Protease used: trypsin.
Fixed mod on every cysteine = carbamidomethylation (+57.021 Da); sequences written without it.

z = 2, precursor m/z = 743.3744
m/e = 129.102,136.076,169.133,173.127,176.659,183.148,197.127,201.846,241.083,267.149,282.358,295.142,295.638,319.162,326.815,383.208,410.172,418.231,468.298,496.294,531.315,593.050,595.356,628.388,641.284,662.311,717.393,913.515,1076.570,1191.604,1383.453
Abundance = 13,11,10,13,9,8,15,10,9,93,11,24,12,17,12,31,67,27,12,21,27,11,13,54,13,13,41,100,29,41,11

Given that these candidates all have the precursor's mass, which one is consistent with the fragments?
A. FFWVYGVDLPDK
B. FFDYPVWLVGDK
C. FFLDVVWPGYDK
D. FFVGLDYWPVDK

FFDYPVWLVGDK, labeled B.

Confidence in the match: 99%
Annotation: {"y3": 319.16, "y4": 418.23, "y5": 531.32, "y6": 717.39, "y8": 913.52, "y9": 1076.57, "y10": 1191.60, "b2": 295.14, "b3": 410.17, "y1-H2O": 129.10, "a2": 267.15, "PV-CO internal": 169.13, "PV internal": 197.13, "PVW internal": 383.21, "PVWL internal": 496.29, "PVWLV internal": 595.36, "Imm-Y": 136.08}